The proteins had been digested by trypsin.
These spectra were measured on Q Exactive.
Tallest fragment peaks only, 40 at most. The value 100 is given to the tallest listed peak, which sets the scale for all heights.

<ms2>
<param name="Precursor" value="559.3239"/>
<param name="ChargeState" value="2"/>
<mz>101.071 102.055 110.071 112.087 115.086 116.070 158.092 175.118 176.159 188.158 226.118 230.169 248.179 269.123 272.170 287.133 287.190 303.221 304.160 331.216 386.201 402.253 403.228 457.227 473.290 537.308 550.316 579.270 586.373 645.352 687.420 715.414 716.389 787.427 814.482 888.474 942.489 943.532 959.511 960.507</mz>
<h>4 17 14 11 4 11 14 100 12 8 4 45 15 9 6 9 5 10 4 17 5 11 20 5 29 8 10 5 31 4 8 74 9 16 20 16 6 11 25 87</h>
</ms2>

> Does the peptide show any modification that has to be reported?
Yes. The peptide carries the following: a TMT 6/10/11-plex tag on the N-terminus.

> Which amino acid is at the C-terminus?
Arginine (R)

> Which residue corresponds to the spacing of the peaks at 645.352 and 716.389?
The peaks are 71.037 apart, matching alanine (A) with residue mass 71.037.

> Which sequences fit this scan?
(tmt)-TAALEVER (prob. 99%)

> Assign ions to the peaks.
102.055: immonium E | 112.087: immonium R-NH3 | 158.092: y1-NH3 | 175.118: y1 | 230.169: cleaved tag | 287.133: y2-NH3 | 303.221: a1 | 304.160: y2 | 331.216: b1 | 386.201: y3-NH3 | 402.253: b2 | 403.228: y3 | 473.290: b3 | 550.316: p-H2O^2+ | 586.373: b4 | 645.352: y5 | 687.420: a5 | 715.414: b5 | 716.389: y6 | 787.427: y7 | 814.482: b6 | 943.532: b7

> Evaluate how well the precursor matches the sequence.
Error -0.8 ppm vs. calculated m/z 559.3244.

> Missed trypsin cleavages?
Zero.

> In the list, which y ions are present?
y1, y2, y3, y5, y6 and y7.